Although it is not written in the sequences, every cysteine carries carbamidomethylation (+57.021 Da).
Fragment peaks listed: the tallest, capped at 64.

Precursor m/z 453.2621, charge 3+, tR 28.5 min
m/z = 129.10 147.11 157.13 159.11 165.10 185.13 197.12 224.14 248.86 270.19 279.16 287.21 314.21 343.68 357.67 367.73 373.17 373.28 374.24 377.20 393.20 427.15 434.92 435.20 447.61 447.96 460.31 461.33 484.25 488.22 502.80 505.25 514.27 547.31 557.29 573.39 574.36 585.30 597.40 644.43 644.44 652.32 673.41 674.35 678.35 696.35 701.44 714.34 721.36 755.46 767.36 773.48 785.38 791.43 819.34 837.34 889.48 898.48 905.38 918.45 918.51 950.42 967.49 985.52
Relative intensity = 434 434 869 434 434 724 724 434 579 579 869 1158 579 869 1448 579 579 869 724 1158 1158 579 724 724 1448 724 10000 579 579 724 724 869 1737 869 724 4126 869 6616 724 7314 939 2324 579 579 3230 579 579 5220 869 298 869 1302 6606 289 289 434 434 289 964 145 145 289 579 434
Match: IREDAEAISLIK, probability 0.99
Modifications: none
Chemical formula: C59H104N16O20
Monoisotopic mass: 1356.7613 Da
Mass error: +2.3 ppm
Species: Actinidia chinensis
Ions assigned: 460.31 [y_4], 644.43 [y_6], 585.30 [b_5], 785.38 [b_7], 714.34 [b_6], 573.39 [y_5], 514.27 [b_4], 357.67 [b_6²⁺], 773.48 [y_7], 287.21 [y_5²⁺], 393.20 [b_7²⁺], 373.28 [y_3], 767.36 [b_7-H2O], 185.13 [int AI], 270.19 [b_2], 314.21 [y_6-NH3²⁺], 484.25 [b_9-H2O²⁺], 967.49 [b_9-H2O], 147.11 [y_1], 755.46 [y_7-H2O], 898.48 [b_8]

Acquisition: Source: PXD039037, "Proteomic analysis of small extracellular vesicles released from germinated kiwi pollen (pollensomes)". The sample was prepared from Actinidia chinensis. Digestion protease: trypsin. These spectra were measured on TripleTOF 6600.